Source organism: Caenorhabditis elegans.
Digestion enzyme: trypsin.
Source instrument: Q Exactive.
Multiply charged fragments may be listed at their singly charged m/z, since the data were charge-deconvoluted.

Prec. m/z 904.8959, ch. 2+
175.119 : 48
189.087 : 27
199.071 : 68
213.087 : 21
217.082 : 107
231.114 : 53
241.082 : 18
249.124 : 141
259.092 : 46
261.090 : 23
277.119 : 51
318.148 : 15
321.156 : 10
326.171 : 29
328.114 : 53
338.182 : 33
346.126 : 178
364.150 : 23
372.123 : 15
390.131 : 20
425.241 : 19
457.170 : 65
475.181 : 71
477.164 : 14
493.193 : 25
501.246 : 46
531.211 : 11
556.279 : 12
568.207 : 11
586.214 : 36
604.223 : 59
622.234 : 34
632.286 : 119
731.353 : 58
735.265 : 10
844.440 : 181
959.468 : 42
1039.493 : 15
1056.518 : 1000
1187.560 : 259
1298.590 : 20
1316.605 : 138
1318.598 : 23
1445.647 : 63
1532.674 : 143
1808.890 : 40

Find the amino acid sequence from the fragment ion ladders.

The precursor ion (m/z 904.8959, charge 2+) has a neutral mass of 1807.777 Da.

y ladder from the C-terminus, baseline water + proton = 19.018:
y1 175.119: +156.101 = R
y2 338.182: +163.063 = Y
y3 501.246: +163.064 = Y
y4 632.286: +131.040 = M
y5 731.353: +99.067 = V
y6 844.440: +113.087 = L/I
y7 959.468: +115.028 = D
y8 1056.518: +97.050 = P
y9 1187.560: +131.042 = M
y10 1316.605: +129.045 = E
y11 1445.647: +129.042 = E
y12 1532.674: +87.027 = S
Subtracting the last y ion from MH+: 276.11 = maybe E + F; order not shown

b ions: N-terminus first, starting mass one proton (1.007):
b2 277.119: +276.112 = maybe E + F; order not shown
b3 364.150: +87.031 = S
b4 493.193: +129.043 = E
b5 622.234: +129.041 = E

So far the sequence reads [276.112]SEEMPDLVMYYR, with masses in place of the unread parts. I and L are not distinguished.

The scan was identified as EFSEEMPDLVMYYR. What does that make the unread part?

276.112 Da is EF, whose residues add up to 276.111.
Calculated mass 1807.780 Da; observed 1807.777 Da.

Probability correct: 99%
Fragment ions: y1 = 175.12, y2 = 338.18, y3 = 501.25, y4 = 632.29, y5 = 731.35, y6 = 844.44, y7 = 959.47, y8 = 1056.52, y9 = 1187.56, y10 = 1316.61, y11 = 1445.65, y12 = 1532.67, b2 = 277.12, b3 = 364.15, b4 = 493.19, b5 = 622.23, y2-NH3 = 321.16, y8-NH3 = 1039.49, y10-H2O = 1298.59, b4-H2O = 475.18, b5-H2O = 604.22, b6-H2O = 735.27, a2 = 249.12, int SE-CO = 189.09, int SE-H2O = 199.07, int PD = 213.09, int SE = 217.08, int EE-H2O = 241.08, int EE = 259.09, int EM = 261.09, int PDL = 326.17, int SEE-H2O = 328.11, int SEE = 346.13, int EEM-H2O = 372.12, int EEM = 390.13, int PDLV = 425.24, int SEEM = 477.16, int PDLVM = 556.28